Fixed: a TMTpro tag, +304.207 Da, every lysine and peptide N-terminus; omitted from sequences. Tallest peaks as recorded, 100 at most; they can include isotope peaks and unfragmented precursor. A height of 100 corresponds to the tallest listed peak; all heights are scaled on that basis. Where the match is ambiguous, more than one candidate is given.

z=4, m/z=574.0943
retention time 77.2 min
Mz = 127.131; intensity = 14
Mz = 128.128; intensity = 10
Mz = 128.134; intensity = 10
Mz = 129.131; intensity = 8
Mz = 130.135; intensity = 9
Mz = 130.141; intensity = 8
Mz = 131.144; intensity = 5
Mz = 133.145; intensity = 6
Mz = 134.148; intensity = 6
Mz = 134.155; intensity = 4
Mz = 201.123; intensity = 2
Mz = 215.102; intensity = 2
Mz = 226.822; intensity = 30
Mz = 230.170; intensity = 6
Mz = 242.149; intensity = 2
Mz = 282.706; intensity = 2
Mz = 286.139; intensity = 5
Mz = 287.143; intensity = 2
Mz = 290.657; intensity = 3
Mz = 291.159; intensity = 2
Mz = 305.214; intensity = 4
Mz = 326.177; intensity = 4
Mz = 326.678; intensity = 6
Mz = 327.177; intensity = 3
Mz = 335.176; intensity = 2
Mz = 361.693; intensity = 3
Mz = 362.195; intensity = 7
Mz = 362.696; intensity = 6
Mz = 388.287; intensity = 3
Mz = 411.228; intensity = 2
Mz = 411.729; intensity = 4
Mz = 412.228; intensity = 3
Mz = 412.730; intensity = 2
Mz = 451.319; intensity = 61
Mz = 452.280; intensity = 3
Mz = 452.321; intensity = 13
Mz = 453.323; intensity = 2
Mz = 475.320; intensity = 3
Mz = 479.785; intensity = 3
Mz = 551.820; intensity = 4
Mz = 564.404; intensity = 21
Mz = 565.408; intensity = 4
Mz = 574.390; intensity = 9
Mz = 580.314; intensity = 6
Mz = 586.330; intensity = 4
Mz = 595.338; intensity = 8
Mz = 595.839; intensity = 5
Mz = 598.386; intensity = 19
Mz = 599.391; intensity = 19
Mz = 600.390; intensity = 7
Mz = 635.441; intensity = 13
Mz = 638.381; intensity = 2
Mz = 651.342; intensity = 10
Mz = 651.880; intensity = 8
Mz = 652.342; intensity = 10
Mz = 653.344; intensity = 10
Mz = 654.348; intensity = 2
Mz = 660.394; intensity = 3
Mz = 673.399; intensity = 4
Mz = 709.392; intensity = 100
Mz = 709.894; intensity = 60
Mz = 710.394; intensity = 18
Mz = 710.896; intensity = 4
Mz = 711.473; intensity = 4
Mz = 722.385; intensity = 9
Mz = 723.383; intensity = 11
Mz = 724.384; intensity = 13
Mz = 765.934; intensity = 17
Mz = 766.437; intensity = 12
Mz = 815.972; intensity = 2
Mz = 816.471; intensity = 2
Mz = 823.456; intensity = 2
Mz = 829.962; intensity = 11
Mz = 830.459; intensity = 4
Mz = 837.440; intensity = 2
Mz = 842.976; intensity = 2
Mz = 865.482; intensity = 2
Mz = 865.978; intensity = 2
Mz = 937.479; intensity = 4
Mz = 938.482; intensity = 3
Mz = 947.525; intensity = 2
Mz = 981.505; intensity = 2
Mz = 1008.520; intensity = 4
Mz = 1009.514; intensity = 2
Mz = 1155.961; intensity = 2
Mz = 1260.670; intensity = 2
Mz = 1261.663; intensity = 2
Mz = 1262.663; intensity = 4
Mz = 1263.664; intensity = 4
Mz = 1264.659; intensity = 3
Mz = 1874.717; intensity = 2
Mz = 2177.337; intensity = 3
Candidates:
1. MTRPIQASLDLQALK | 99%
Theoretical neutral mass: 2292.3485 Da | Intensity explained: 61% | Cleavages seen: 8 of 14 | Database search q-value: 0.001 | Neutral mass: 2292.348 Da
Fragment matches: 709.392 = b10²⁺, 451.319 = y1, 709.894 = b10²⁺ M+1, 564.404 = y2, 710.394 = b10²⁺ M+2, 765.934 = b11²⁺, 127.131 = reporter, 452.321 = y1 M+1, 635.441 = y3, 766.437 = b11²⁺ M+1, 829.962 = b12²⁺, 128.128 = reporter, 128.134 = reporter, 130.135 = reporter, 129.131 = reporter, 651.880 = b9²⁺, 595.338 = b8²⁺, 130.141 = reporter, 133.145 = reporter, 134.148 = reporter, 595.839 = b8²⁺ M+1, 131.144 = reporter, 305.214 = cleaved tag, 551.820 = b7²⁺, 134.155 = reporter, 710.896 = b10²⁺ M+3, 586.330 = b8-H2O²⁺, 830.459 = b12²⁺ M+1, 565.408 = y2 M+1, 865.482 = b13²⁺, 282.706 = y2²⁺, 865.978 = b13²⁺ M+1, 242.149 = internal IQ, 453.323 = y1 M+2, 201.123 = internal SL

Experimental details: The peptides result from digestion with trypsin. The mass spectrometer used for acquisition was Orbitrap Fusion Lumos.